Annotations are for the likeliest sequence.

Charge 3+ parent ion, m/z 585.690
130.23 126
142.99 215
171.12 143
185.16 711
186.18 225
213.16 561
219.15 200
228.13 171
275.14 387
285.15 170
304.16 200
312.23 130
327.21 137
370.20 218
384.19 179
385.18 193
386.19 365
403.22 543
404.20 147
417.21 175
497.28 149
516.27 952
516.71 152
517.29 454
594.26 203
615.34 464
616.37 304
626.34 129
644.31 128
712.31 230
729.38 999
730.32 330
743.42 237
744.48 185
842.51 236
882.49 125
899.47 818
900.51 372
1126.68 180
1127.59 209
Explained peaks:
- y3 +GAK, 275.14
- y4 +Q, 403.22
- y6 +VI, 615.34
- y7 +N, 729.38
- y8 +L, 842.51
- y9 +G, 899.47
- y12 +GGI, 1126.68
- b2 +VI, 213.16
- b3 +V, 312.23
- b8, 743.42
- y4-H2O, 385.18
- y4-NH3, 386.19
- y7-NH3, 712.31
- y9-NH3, 882.49
- a2, 185.16
- y5 or b5, 516.27
- y4 M+1, 404.20
- y7 M+1, 730.32
- y9 M+1, 900.51
Assignment: VIVFGLGGIGLNVIQGAK (confidence 99%)
Formula: C82H139N21O21 | Bonds covered: 10 of 17 | Taxon: Trichodesmium erythraeum | Neutral mass: 1754.048 Da

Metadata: The sample originates from Trichodesmium erythraeum IMS101. Conditions of this sample: strain: IMS101. The enzyme used for digestion was trypsin. The instrument was Orbitrap Fusion. Expect fragment mass errors of up to 0.5 m/z.